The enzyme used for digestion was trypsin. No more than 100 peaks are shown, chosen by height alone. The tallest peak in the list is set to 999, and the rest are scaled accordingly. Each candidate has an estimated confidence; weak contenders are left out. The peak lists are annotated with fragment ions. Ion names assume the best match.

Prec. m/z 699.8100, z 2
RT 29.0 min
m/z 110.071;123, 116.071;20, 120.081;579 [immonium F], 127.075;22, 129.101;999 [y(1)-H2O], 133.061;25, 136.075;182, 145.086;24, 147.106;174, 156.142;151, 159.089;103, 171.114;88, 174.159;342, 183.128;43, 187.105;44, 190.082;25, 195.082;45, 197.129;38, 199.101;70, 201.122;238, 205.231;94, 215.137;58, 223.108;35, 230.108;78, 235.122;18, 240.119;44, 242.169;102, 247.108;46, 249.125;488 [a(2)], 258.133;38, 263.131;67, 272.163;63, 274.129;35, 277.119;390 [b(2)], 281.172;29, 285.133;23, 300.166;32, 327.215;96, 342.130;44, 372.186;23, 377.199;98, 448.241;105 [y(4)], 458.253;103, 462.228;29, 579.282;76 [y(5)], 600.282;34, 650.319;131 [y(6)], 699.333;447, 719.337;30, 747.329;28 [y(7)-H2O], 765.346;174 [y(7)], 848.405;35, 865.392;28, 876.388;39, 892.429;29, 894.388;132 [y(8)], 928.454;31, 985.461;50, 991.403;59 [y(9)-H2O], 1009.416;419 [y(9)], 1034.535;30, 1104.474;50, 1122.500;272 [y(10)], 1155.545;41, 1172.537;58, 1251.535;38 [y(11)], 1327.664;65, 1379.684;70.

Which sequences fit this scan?
  FELN[+0.9840]EDAMATEK	99%

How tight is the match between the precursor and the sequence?
The m/z calculates to 699.8083, so the error is +2.4 ppm.